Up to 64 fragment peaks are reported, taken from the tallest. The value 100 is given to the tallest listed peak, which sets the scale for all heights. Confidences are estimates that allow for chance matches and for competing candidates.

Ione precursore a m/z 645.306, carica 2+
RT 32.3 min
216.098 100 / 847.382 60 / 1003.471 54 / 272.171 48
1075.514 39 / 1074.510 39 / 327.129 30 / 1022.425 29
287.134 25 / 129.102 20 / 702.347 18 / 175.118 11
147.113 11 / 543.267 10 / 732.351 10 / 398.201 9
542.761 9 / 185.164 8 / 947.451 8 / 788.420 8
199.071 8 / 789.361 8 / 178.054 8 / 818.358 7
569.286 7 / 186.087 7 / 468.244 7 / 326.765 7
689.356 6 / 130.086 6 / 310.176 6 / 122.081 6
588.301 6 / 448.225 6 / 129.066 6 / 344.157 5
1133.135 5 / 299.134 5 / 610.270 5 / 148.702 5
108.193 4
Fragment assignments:
| m/z | ion |
|---|---|
| 147.113 | y1 |
| 310.176 | y2 |
| 468.244 | y4 |
| 569.286 | y5 |
| 732.351 | y6 |
| 847.382 | y7 |
| 1003.471 | y9 |
| 1074.510 | y10 |
| 216.098 | b2 |
| 287.134 | b3 |
| 344.157 | b4 |
| 129.102 | y1-H2O |
| 130.086 | y1-NH3 |
| 199.071 | b2-NH3 |
| 327.129 | b4-NH3 |
| 129.066 | internal AG |
| 186.087 | internal NA |
| 1075.514 | y10 M+1 |
Putative peptide: TNAGVDYTSAYK
Confidence: near certain, 99%
PTMs: none
Elemental formula: C56H84N14O21
Monoisotopic mass: 1288.5935 Da
Share of listed intensity explained: 65%
Backbone bonds with an ion: 9 of 11
Measured neutral mass: 1288.597 Da
Residues whose order the peaks leave open: T1-N2, S9-A10

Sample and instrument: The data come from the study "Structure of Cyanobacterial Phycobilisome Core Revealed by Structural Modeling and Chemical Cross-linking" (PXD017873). In terms of species, the sample is from Synechocystis sp. PCC 6803 substr. GT-S. Sample conditions: treatment: BS3 chemical cross-linking. The proteins were cleaved with trypsin. Spectra were acquired on Q Exactive HF.